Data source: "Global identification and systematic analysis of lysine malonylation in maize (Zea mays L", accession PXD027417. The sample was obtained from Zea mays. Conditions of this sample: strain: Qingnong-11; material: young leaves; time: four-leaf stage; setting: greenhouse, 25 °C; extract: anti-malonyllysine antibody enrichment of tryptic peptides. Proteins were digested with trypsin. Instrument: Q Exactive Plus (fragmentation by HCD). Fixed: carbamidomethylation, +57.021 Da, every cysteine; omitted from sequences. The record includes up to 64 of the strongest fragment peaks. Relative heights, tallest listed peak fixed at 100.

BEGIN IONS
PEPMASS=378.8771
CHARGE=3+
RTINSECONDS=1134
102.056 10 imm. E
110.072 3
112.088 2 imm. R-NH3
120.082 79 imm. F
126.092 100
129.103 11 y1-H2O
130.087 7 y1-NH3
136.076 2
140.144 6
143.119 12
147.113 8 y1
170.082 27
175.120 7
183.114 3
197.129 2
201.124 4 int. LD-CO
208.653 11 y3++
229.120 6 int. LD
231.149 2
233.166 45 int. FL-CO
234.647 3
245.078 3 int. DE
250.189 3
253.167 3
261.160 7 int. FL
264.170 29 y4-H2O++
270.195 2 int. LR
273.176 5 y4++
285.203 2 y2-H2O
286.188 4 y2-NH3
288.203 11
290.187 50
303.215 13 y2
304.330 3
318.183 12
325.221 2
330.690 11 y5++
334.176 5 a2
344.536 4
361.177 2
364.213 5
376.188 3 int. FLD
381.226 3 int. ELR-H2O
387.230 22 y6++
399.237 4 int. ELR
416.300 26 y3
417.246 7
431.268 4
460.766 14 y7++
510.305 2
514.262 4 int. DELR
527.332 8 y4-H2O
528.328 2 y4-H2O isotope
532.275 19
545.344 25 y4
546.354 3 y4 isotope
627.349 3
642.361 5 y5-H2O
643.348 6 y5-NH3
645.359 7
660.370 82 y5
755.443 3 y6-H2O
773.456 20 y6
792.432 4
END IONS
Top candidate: K(mal)FLDELRK - 99%
Formula: C51H83N13O16
Calculated monoisotopic mass: 1133.6081 Da
Share of listed intensity explained: 62%
Backbone bonds with an ion: 7 of 7
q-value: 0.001